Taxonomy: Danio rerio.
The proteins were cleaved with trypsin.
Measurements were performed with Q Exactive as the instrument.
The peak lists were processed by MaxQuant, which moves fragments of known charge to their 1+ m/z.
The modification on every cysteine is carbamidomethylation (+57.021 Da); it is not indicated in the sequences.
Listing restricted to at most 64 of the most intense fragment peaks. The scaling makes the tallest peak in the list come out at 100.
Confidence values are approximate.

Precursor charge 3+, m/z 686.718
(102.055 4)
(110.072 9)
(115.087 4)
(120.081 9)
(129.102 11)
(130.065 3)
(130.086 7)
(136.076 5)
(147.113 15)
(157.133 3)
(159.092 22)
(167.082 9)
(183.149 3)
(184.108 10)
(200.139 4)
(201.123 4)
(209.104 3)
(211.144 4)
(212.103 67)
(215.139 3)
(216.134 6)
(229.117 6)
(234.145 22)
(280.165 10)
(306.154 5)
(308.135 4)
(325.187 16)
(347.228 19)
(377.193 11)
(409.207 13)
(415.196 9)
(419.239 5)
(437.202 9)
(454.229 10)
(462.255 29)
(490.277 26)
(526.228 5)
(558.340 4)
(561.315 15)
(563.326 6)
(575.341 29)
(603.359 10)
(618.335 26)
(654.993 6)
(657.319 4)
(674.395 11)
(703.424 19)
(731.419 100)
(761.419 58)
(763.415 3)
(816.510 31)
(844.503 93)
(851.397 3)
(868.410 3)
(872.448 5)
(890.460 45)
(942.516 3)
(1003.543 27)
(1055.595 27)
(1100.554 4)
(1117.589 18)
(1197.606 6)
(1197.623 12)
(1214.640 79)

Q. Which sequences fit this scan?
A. IPAHALAGLPNLEWLDLSK (99%)

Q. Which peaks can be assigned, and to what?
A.
147.113	y1 +K
234.145	y2 +S
347.228	y3 +L
462.255	y4 +D
575.341	y5 +L
761.419	y6 +W
890.460	y7 +E
1003.543	y8 +L
1117.589	y9 +N
1214.640	y10 +P
211.144	b2 +IP
419.239	b4 +AH
490.277	b5 +A
603.359	b6 +L
674.395	b7 +A
731.419	b8 +G
844.503	b9 +L
1055.595	b11 +PN
129.102	y1-H2O
130.086	y1-NH3
216.134	y2-H2O
872.448	y7-H2O
1100.554	y9-NH3
1197.623	y10-NH3
183.149	a2
703.424	a8
816.510	a9
184.108	int(PN-CO)
201.123	int(LS)
209.104	int(AH)
212.103	int(PN)
229.117	int(LD)
306.154	int(PAH)
325.187	int(LPN)
377.193	int(PAHA)
415.196	int(WLD)
454.229	int(PNLE)
561.315	int(PAHALA)
102.055	imm(E)
110.072	imm(H)
159.092	imm(W)

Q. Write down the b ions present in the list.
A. b2, b4, b5, b6, b7, b8, b9 and b11.